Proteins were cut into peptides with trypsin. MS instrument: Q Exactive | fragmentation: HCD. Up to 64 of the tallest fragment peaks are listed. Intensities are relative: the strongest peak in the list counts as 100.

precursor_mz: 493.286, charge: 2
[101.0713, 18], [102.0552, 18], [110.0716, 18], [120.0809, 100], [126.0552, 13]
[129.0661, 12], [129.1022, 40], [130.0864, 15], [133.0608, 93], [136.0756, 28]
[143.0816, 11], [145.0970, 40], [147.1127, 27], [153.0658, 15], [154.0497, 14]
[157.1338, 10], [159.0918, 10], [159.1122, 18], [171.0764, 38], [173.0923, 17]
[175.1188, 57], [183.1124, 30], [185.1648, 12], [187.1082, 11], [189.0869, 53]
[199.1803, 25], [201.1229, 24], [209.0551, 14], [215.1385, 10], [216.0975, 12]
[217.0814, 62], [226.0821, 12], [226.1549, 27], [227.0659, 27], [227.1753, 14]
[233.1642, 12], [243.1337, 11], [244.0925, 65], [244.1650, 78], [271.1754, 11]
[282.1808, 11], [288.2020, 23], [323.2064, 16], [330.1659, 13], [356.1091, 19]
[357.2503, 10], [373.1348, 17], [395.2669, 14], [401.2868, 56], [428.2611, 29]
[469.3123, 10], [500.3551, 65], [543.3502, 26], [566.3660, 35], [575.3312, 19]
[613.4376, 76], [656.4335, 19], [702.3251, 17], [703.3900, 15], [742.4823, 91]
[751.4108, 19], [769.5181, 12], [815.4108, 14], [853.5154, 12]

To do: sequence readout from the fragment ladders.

With a charge of 2+, the precursor at m/z 493.286 amounts to 984.557 Da as a neutral molecule.

The y ladder begins at 19.018 (water plus a proton) and is read from the C-terminus:
y1 175.1188: +156.1010 = R
y2 288.2020: +113.0832 = L/I
y3 401.2868: +113.0848 = L/I
y4 500.3551: +99.0683 = V
y5 613.4376: +113.0825 = L/I
y6 742.4823: +129.0447 = E
From the last y ion to the intact peptide (MH+): 243.08 = possibly D + Q, or E + N, or G + W (order not shown)

b series, reading in from the N-terminus, initial value a proton (1.007):
b2 244.0925: +243.0852 = possibly D + Q, or E + N, or G + W (order not shown)
b3 373.1348: +129.0423 = E

Sequence with mass gaps: (243.0852 Da)ELVLLR. Any L could be I.

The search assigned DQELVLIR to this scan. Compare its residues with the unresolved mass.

The gap of 243.0852 is DQ, calculated 243.086.
Its calculated mass is 984.560 Da, and the precursor gives 984.557.

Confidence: 0.99
Interpreted peaks: [(101.0713, "imm(Q)"), (102.0552, "imm(E)"), (175.1188, "y1"), (216.0975, "a2"), (226.0821, "b2-H2O"), (227.0659, "b2-NH3"), (244.0925, "b2"), (271.1754, "y2-NH3"), (288.2020, "y2"), (356.1091, "b3-NH3"), (373.1348, "b3"), (401.2868, "y3"), (500.3551, "y4"), (613.4376, "y5"), (742.4823, "y6"), (853.5154, "y7-NH3")]